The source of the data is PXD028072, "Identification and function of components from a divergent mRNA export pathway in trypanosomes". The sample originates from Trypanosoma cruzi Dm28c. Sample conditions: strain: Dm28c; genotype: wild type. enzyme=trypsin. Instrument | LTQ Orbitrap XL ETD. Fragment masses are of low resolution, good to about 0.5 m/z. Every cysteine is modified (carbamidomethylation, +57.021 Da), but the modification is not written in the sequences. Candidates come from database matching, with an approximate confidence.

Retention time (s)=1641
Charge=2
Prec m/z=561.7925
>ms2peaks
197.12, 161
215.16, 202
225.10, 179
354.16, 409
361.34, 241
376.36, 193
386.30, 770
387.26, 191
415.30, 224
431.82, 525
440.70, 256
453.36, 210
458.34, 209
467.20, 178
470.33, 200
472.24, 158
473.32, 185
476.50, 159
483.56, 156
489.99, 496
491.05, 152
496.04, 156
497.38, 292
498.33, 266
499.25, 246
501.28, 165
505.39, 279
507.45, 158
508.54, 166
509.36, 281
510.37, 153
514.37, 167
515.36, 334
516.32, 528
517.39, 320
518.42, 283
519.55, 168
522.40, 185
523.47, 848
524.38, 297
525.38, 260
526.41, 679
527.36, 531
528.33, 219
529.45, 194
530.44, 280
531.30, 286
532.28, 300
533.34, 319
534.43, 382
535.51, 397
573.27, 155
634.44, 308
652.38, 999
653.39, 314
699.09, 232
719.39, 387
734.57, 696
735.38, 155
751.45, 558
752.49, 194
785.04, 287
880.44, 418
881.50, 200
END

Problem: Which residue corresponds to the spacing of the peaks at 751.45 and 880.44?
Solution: The spacing comes out at 128.99. That corresponds to glutamate (E), residue mass 129.04.

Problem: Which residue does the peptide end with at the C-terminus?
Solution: K (lysine).

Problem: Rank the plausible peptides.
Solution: EIEVEHPAAK, probability 99%

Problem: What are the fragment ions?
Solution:
215.16 → a2
225.10 → b2-H2O
354.16 → b3-H2O
376.36 → y7^2
386.30 → y4
387.26 → y4+i
453.36 → b4-H2O or b8^2
497.38 → y9^2
523.47 → y5
524.38 → y5+i
652.38 → y6
653.39 → y6+i
719.39 → b6-H2O
751.45 → y7
752.49 → y7+i
880.44 → y8
881.50 → y8+i

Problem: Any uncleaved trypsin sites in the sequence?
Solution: No missed cleavages.

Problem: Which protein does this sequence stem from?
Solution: CCT-theta (TCDM_05987, V5BD32), residues 69 to 78.

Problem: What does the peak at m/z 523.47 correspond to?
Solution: It is y5 at m/z 523.47: the last 5 residues (HPAAK), charge 1+.

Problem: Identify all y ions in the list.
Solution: y4, y5, y6, y7, y8 and y9.